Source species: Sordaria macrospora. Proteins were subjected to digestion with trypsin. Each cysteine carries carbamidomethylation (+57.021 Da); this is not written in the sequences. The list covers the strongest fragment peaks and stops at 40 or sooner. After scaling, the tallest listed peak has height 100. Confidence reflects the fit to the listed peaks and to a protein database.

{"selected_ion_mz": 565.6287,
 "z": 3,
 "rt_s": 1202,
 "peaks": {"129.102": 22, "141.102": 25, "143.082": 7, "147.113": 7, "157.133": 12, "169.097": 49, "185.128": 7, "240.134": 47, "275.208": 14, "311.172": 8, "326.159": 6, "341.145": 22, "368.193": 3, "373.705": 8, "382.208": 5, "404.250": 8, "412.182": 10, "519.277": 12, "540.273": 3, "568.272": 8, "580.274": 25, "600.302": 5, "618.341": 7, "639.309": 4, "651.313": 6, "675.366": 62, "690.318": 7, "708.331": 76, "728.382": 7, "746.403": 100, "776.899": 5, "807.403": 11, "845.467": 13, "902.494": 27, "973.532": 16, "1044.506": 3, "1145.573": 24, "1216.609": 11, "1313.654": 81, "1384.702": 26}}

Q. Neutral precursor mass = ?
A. 1693.864 Da, i.e. (m/z − 1.00728) × 3.

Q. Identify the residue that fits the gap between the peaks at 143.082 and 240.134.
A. Peak-to-peak difference 97.052; matches proline (P), residue mass 97.053.

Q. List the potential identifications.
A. AAPAAPAGDAGVAGVDEKK (very strong)

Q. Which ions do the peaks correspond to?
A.
- y1-H2O, 129.102
- internal-AP-CO, 141.102
- b2, 143.082
- y1, 147.113
- internal-AP, 169.097
- b3, 240.134
- y2, 275.208
- b4, 311.172
- internal-PAGD, 341.145
- y7^2, 373.705
- b5, 382.208
- y3, 404.250
- internal-PAGDA, 412.182
- y4, 519.277
- y13-NH3^2, 600.302
- y5, 618.341
- y6, 675.366
- y16^2, 728.382
- y7, 746.403
- y17^2, 776.899
- y8, 845.467
- y9, 902.494
- y10, 973.532
- y12, 1145.573
- y13, 1216.609
- y14, 1313.654
- y15, 1384.702

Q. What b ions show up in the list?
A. b2, b3, b4 and b5.